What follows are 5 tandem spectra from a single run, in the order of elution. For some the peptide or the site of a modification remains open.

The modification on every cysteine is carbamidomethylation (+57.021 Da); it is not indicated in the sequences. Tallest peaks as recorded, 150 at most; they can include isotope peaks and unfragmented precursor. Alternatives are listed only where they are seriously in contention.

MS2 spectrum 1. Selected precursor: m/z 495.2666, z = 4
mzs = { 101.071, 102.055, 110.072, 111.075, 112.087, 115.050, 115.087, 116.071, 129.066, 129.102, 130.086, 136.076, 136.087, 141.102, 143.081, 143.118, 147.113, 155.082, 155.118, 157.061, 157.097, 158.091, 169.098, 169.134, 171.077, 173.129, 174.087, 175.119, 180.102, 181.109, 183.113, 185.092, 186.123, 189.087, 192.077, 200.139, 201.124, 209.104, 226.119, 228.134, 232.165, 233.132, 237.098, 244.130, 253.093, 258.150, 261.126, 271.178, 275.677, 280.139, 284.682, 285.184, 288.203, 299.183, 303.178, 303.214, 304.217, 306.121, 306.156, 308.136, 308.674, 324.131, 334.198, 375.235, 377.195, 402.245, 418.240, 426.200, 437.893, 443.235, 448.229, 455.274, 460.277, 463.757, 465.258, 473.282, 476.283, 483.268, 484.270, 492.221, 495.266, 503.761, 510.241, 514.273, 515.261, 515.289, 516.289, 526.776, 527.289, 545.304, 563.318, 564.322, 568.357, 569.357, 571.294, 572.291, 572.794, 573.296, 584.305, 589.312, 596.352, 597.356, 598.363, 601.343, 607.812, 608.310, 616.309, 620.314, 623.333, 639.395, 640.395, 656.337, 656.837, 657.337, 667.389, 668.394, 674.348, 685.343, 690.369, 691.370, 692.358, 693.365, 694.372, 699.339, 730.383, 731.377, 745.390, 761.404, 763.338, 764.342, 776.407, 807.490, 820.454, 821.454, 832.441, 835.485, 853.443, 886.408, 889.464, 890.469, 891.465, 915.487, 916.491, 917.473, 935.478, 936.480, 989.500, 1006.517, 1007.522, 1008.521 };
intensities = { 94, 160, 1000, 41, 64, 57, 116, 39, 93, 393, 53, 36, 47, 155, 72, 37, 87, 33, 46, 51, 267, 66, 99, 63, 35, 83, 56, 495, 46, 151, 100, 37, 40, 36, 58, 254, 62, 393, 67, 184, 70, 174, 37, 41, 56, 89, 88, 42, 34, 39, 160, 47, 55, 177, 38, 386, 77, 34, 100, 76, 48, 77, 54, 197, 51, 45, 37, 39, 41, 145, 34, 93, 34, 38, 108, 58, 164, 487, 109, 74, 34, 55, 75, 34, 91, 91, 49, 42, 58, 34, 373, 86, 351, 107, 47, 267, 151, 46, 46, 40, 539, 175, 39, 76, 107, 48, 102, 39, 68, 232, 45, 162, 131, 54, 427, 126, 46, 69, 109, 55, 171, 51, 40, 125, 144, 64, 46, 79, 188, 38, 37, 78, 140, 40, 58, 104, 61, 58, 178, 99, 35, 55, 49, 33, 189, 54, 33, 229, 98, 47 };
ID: AARPSIAPAHADKESTSIR [almost certain]
PTMs: none | Bonds covered: 16 of 18 | From protein: Chemotaxis protein CheA (cheA, A0ABR4REV2)
Annotation: imm E = 102.055, imm H = 110.072, imm H isotope = 111.075, imm R-NH3 = 112.087, a2 = 115.087, int(AP-CO) = 141.102, b2 = 143.081, int(PS-CO) = 157.097, y1-NH3 = 158.091, int(AP) = 169.098, int(ST-H2O) = 171.077, int(SI-CO) = 173.129, y1 = 175.119, int(AH-CO) = 181.109, int(SI-H2O) = 183.113, int(PS) = 185.092, int(ST) = 189.087, int(SI) = 201.124, int(AH) = 209.104, b5-H2O++ = 233.132, int(DK) = 244.130, y2-NH3 = 271.178, int(AHA) = 280.139, y2 = 288.203, b3 = 299.183, int(PAH) = 306.156, int(HAD) = 324.131, b7++ = 334.198, y3 = 375.235, int(APAH) = 377.195, b9++ = 418.240, y12+++ = 437.893, a5 = 455.274, b5-H2O = 465.258, y4 = 476.283, b5 = 483.268, b5 isotope = 484.270, int(PAHAD) = 492.221, p++++ = 495.266, y9++ = 503.761, y5-H2O = 545.304, y5 = 563.318, y5 isotope = 564.322, a6 = 568.357, a6 isotope = 569.357, b12-NH3++ = 571.294, y10++ = 572.291, y10++ isotope = 572.794, y10++ 2nd isotope = 573.296, b6 = 596.352, b6 isotope = 597.356, b6 2nd isotope = 598.363, y11++ = 607.812, y11++ isotope = 608.310, int(PAHADK) = 620.314, a7 = 639.395, a7 isotope = 640.395, y12++ = 656.337, y12++ isotope = 656.837, y12++ 2nd isotope = 657.337, b7 = 667.389, b7 isotope = 668.394, y6-H2O = 674.348, y6 = 692.358, y6 isotope = 693.365, y6 2nd isotope = 694.372, a9 = 807.490, y7 = 820.454, y7 isotope = 821.454, b9 = 835.485, y8-H2O = 917.473, y8 = 935.478, y8 isotope = 936.480, y9-NH3 = 989.500, y9 = 1006.517, y9 isotope = 1007.522, y9 2nd isotope = 1008.521

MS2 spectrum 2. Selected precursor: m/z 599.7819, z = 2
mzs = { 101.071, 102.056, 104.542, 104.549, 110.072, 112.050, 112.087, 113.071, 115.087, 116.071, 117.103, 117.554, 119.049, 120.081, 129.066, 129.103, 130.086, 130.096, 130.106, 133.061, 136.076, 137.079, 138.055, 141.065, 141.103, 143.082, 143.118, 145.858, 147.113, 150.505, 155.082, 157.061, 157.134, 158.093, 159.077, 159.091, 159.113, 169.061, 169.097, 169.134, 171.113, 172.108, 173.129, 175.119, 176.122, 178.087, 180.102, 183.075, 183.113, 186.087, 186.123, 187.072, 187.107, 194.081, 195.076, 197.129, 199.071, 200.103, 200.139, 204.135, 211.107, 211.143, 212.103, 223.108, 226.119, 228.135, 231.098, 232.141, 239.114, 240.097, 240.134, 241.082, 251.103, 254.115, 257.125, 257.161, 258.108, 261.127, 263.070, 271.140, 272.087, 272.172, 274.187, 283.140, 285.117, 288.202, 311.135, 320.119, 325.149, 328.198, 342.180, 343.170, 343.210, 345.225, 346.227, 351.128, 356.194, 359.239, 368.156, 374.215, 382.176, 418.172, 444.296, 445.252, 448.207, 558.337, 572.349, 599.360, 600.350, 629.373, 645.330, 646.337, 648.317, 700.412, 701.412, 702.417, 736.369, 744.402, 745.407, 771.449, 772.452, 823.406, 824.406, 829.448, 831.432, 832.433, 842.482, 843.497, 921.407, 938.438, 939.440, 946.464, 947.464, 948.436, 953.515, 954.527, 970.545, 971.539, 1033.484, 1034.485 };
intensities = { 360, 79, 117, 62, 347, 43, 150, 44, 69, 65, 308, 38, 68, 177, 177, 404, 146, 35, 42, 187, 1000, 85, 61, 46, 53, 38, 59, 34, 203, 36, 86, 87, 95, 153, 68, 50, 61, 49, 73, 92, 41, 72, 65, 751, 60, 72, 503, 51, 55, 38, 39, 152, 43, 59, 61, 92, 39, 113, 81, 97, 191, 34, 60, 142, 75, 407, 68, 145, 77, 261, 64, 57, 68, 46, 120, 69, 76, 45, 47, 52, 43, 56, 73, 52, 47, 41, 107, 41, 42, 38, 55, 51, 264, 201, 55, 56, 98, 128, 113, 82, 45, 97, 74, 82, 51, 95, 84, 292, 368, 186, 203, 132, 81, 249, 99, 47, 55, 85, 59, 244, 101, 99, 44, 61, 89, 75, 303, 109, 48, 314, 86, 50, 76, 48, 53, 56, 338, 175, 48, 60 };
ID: LM[Oxidation]DSYNNIGR [almost certain]
PTMs: oxidation on M2 | Bonds covered: 6 of 9 | From protein: N-acetyltransferase YedL (L490_0676, A0ABR4RH78)
Annotation: imm R-NH3 = 112.087, imm Y = 136.076, imm Y isotope = 137.079, y1-NH3 = 158.093, y1 = 175.119, y1 isotope = 176.122, b2-CH4SO = 197.129, y2 = 232.141, b2 = 261.127, y3-NH3 = 328.198, y3 = 345.225, y3 isotope = 346.227, y6 = 736.369, y7 = 823.406, y7 isotope = 824.406, y8-NH3 = 921.407, y8 = 938.438, y8 isotope = 939.440
Looks chimeric with: VQQAAAALAQAR (2+), giving b2 = 228.135, b3 = 356.194, y3 = 374.215, y4 = 445.252, y5 = 558.337, y6 = 629.373, y7 = 700.412, y8 = 771.449, y9 = 842.482, y10 = 970.545

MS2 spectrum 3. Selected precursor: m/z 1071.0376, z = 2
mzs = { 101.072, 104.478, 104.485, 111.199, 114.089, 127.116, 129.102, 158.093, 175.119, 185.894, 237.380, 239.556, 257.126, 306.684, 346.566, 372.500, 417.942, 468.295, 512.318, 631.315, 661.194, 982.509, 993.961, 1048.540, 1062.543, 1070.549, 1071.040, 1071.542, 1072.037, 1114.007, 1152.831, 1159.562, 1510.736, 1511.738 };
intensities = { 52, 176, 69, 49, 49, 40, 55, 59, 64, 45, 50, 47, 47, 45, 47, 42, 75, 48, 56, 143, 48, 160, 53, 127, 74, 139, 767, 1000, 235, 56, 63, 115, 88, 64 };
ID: RAQAAAAQVDAAGITDAEQAGR [about even]
Annotation: imm Q = 101.072, y1-NH3 = 158.093, y1 = 175.119, int(QAG) = 257.126, y6 = 631.315, b10 = 982.509, p-NH3++ = 1062.543, p++ = 1071.040, p++ isotope = 1071.542, p++ 2nd isotope = 1072.037, y12 = 1159.562, b16 = 1510.736, b16 isotope = 1511.738

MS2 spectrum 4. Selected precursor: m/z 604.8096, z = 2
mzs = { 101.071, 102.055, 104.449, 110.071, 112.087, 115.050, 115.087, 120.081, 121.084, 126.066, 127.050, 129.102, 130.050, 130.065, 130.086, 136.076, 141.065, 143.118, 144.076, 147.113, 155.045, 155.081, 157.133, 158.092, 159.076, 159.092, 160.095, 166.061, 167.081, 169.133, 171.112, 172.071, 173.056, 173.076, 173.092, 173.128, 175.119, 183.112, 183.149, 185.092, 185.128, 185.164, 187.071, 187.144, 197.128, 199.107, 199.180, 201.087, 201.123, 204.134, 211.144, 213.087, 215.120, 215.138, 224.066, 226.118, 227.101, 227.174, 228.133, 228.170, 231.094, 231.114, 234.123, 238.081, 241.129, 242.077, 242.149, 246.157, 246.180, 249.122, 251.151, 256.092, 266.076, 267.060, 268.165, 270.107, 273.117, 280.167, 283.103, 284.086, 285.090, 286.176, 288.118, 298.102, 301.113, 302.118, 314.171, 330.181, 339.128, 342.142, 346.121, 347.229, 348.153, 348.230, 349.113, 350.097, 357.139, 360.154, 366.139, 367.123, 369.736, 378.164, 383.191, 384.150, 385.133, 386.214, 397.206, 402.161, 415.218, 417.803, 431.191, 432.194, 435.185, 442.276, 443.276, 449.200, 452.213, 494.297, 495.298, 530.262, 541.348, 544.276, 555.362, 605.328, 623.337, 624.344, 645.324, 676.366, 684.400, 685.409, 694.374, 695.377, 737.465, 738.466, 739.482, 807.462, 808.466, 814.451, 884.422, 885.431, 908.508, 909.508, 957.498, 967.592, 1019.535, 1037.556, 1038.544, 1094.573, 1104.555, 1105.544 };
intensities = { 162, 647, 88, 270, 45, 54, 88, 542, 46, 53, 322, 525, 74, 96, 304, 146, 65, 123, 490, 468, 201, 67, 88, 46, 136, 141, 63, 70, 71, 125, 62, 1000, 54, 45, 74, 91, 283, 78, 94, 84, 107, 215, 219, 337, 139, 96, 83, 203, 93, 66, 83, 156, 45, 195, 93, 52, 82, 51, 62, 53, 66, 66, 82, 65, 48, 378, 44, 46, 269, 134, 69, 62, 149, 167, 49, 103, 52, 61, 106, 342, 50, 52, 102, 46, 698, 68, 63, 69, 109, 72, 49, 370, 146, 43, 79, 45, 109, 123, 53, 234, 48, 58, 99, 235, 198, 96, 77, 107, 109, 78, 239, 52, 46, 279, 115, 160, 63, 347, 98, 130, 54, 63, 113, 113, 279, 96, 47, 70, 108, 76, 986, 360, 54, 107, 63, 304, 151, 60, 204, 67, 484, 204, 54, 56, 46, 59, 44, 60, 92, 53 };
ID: NGETIAEFTVK [almost certain]
PTMs: none | Bonds covered: 10 of 10 | From protein: Aconitate hydratase B (acnB, A0A0H3LKS2)
Annotation: imm E = 102.055, imm F = 120.081, imm F isotope = 121.084, y1-H2O = 129.102, y1-NH3 = 130.086, a2 = 144.076, y1 = 147.113, b2-NH3 = 155.045, int(IA-CO) = 157.133, int(GE-CO) = 159.076, b2 = 172.071, b2 isotope = 173.076, int(AE-CO) = 173.092, int(TV-CO) = 173.128, int(TV-H2O) = 183.112, int(IA) = 185.128, int(GE) = 187.071, int(TI-CO) = 187.144, int(TI-H2O) = 197.128, int(AE) = 201.087, int(TV) = 201.123, int(TI) = 215.138, y2-H2O = 228.170, int(FT-H2O) = 231.114, y2 = 246.180, int(FT) = 249.122, int(TIA-H2O) = 268.165, int(GET-H2O) = 270.107, a3 = 273.117, b3-H2O = 283.103, b3-NH3 = 284.086, b3-NH3 isotope = 285.090, int(TIA) = 286.176, int(GET) = 288.118, b3 = 301.113, b3 isotope = 302.118, int(IAE) = 314.171, y3 = 347.229, int(AEF) = 348.153, y3 isotope = 348.230, int(EFT-H2O) = 360.154, int(EFT) = 378.164, b4-H2O = 384.150, b4-NH3 = 385.133, b4 = 402.161, int(ETIA) = 415.218, int(AEFT) = 449.200, y4 = 494.297, y4 isotope = 495.298, y5 = 623.337, y5 isotope = 624.344, y6-H2O = 676.366, y6 = 694.374, y6 isotope = 695.377, y7 = 807.462, y7 isotope = 808.466, y8 = 908.508, y8 isotope = 909.508, y9-H2O = 1019.535, y9 = 1037.556, y10 = 1094.573

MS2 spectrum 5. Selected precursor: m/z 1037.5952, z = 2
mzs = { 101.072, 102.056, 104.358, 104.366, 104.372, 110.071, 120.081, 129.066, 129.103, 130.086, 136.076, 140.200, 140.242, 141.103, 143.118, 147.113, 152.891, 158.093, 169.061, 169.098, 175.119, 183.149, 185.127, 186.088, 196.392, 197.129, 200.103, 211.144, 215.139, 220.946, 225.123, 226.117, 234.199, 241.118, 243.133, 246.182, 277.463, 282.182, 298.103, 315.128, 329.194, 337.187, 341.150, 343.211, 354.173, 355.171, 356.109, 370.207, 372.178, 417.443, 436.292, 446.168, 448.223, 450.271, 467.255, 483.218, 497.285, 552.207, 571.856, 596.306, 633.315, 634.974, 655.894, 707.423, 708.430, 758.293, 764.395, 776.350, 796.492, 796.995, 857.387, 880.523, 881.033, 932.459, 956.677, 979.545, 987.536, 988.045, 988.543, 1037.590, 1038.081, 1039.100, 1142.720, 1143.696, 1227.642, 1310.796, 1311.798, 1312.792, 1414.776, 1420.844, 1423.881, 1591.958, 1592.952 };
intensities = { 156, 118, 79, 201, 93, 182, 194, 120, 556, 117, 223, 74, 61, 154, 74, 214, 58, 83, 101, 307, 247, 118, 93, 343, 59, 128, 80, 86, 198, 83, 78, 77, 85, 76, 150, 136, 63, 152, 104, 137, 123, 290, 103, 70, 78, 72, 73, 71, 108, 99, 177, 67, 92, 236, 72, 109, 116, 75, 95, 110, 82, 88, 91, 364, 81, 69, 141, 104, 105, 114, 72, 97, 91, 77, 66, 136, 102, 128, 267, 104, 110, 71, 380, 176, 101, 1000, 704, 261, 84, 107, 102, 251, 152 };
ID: GQEPAPALPAPPIKPLPAPGR [almost certain]
PTMs: none | Bonds covered: 10 of 20 | From protein: N-acetylmuramoyl-L-alanine amidase AmiC (amiC, A0A0H3LQ59)
Annotation: imm Q = 101.072, imm E = 102.056, a2 = 158.093, b2-NH3 = 169.061, y1 = 175.119, b2 = 186.088, int(APG) = 226.117, int(PAL) = 282.182, b3-NH3 = 298.103, b3 = 315.128, y3 = 329.194, int(PAPA) = 337.187, int(PPIK) = 436.292, int(PAPAL) = 450.271, b5 = 483.218, y5 = 497.285, y11++ = 571.856, y13++ = 655.894, y7 = 707.423, y7 isotope = 708.430, b8 = 764.395, y16++ = 796.492, y16++ isotope = 796.995, y18++ = 880.523, p++ = 1037.590, y11 = 1142.720, y13 = 1310.796, y13 isotope = 1311.798, y13 2nd isotope = 1312.792, y14 = 1423.881, y16 = 1591.958, y16 isotope = 1592.952

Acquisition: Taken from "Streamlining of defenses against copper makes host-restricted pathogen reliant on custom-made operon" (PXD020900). The sample originates from Bordetella bronchiseptica. French press lysis; ultracentrifugation into soluble and insoluble fractions; short SDS-PAGE stacking, one gel slice per sample, in-gel trypsin digestion; nanoLC C18 500 mm, 170 min gradient; Q Exactive HCD top-15 DDA. The sample: material: cells; medium: Stainer-Scholte medium. The digesting enzyme was trypsin. The mass spectrometer used for acquisition was Q Exactive.